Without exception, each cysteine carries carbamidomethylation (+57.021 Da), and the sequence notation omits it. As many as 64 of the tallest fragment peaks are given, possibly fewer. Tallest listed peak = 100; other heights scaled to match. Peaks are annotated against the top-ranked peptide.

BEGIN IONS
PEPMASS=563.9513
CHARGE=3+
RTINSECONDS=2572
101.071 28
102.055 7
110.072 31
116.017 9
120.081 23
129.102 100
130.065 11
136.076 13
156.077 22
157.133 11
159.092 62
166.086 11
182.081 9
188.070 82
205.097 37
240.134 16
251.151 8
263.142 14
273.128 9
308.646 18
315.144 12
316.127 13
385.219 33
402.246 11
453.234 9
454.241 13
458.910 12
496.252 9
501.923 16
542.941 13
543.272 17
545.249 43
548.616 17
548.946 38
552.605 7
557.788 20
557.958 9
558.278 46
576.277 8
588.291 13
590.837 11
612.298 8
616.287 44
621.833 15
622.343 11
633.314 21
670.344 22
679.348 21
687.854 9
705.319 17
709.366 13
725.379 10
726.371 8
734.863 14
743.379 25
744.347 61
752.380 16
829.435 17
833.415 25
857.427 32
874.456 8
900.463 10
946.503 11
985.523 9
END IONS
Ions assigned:
205.097 → y1+
576.277 → y4+
705.319 → y5+
833.415 → y6+
946.503 → y7+
385.219 → b3+
545.249 → b4+
273.128 → b4++
616.287 → b5+
308.646 → b5++
744.347 → b6+
857.427 → b7+
985.523 → b8+
557.788 → b9++
621.833 → b10++
679.348 → b11++
743.379 → b12++
315.144 → y2-H2O+
316.127 → y2-NH3+
670.344 → b11-H2O++
734.863 → b12-NH3++
588.291 → a5+
829.435 → a7+
558.278 → parent-NH3+++
101.071 → imm Q
102.055 → imm E
159.092 → imm W
Proposed peptide: RLDCAQLKEKN(deam)QW
Conf.: 0.99
Modifications: deamidation on N11
Chemical formula: C72H116N22O23S
Precursor mass error: +1.0 ppm
Bonds covered: 10 of 12

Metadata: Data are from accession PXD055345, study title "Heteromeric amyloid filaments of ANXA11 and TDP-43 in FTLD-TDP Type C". Species sampled: Homo sapiens. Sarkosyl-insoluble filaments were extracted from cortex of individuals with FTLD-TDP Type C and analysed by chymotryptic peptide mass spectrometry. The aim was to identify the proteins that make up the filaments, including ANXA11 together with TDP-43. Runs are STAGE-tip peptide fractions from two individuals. Conditions of this sample: material: prefrontal cortex, sarkosyl-insoluble filament extract; clinical group: FTLD-TDP type C; extract: sarkosyl-insoluble, chymotrypsin digest; fraction: 3. Protease for the digest: chymotrypsin. The instrument in this experiment was Q Exactive Plus; ions were fragmented by HCD.